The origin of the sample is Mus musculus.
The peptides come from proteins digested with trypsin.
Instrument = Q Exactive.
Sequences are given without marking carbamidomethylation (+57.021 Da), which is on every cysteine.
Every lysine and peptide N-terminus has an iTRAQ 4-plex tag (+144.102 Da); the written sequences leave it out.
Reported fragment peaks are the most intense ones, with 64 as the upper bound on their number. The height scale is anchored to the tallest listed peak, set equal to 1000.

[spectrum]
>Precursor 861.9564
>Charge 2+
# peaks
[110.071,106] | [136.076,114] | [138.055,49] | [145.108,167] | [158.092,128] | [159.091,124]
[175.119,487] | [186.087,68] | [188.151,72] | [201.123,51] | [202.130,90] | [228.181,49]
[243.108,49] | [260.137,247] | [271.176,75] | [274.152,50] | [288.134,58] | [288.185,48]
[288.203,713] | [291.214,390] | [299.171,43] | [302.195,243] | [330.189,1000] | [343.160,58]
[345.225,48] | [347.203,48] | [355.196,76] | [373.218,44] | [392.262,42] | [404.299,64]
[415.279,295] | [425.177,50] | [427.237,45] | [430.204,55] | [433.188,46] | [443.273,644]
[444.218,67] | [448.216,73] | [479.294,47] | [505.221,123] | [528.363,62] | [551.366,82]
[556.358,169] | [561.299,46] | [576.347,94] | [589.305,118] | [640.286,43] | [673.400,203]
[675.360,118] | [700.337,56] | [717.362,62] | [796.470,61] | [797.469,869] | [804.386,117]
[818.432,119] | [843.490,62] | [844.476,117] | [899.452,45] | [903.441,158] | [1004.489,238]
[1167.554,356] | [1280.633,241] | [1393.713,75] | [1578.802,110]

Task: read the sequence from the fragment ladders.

Converting the precursor at m/z 861.9564 (2+) to neutral mass gives 1721.898 Da.

From a start of water plus a proton (19.018), the y ions read from the C-terminal end:
y1 175.119: +156.101 = R
y3 347.203: +172.084 = possibly A + T (order not shown)
y? 589.305: +242.102 = possibly N + Q (order not shown)
y? 717.362: +128.057 = Q
y? 903.441: +186.079 = W
y? 1004.489: +101.048 = T
y? 1167.554: +163.065 = Y
y? 1280.633: +113.079 = L/I
y? 1393.713: +113.080 = L/I
Gap from the last y ion to MH+: 329.19 = possibly A + N, or G + Q, after taking off the terminal +144.10 (order not shown)

The b series is read from the N-terminus and starts from a proton (1.007):
b1 202.130: +201.123 = G with the terminal +144.10
b2 330.189: +128.059 = Q
b3 443.273: +113.084 = L/I
b4 556.358: +113.085 = L/I

These steps get as far as GQLLYTWQ<gap 242.102><gap 172.084>R, leaving the gaps open. L stands for leucine or isoleucine, which have the same mass.

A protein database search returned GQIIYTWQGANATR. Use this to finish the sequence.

GAN weighs 242.102, for the gap of 242.102.
AT weighs 172.085, for the gap of 172.084.
Its calculated mass is 1721.897 Da, and the precursor gives 1721.898.

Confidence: 99%
Labelled peaks:
  175.119 y1
  347.203 y3
  589.305 y6
  717.362 y7
  903.441 y8
  1004.489 y9
  1167.554 y10
  1280.633 y11
  1393.713 y12
  202.130 b1
  330.189 b2
  443.273 b3
  556.358 b4
  158.092 y1-NH3
  444.218 y4-NH3
  700.337 y7-NH3
  302.195 a2
  415.279 a3
  528.363 a4
  186.087 QG internal
  243.108 GAN internal
  260.137 TW-CO internal
  288.134 TW internal
  136.076 imm Y
  159.091 imm W
  145.108 intact tag